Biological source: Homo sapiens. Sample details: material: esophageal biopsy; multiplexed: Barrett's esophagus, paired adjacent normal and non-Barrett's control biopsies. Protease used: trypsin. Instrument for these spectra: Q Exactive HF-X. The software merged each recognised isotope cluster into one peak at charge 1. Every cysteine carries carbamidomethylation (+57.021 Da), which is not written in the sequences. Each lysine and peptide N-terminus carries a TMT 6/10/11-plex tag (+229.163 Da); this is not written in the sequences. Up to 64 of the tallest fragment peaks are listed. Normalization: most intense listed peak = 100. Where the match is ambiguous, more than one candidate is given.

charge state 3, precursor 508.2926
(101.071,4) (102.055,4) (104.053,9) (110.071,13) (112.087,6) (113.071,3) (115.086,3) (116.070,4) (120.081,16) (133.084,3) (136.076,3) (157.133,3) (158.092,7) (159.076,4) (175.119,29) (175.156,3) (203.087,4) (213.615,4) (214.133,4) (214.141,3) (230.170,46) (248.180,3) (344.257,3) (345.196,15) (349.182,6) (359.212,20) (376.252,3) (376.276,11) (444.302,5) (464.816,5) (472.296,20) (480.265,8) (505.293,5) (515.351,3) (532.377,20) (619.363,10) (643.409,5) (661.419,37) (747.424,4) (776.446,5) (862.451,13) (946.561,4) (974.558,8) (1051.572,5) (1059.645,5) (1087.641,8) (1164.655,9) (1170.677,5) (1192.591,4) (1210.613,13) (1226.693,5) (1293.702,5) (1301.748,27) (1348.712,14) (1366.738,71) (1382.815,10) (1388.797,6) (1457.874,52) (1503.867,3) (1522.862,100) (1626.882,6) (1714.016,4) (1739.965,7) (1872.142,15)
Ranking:
1. EIFQN[Deamidated]EKR (prob. 99%)
Molecular formula: C62[13C]8H113N15[15N]2O20
Mass error: +0.2 ppm
Share of listed intensity explained: 48%
Protein: NAD(P) transhydrogenase, mitochondrial (NNT, Q13423)
Location: 64-71
Taxon: Homo sapiens
Annotation: 101.07 is imm. Q; 102.06 is imm. E; 112.09 is imm. R-17; 120.08 is imm. F; 158.09 is y1-17; 175.12 is y1; 230.17 is cleaved tag; 359.21 is b1; 444.30 is a2; 472.30 is b2; 515.35 is y2-17; 532.38 is y2; 619.36 is b3; 643.41 is y3-18; 661.42 is y3; 747.42 is b4; 776.45 is y4; 862.45 is b5; 1051.57 is y6; 1164.66 is y7; 1522.86 is prec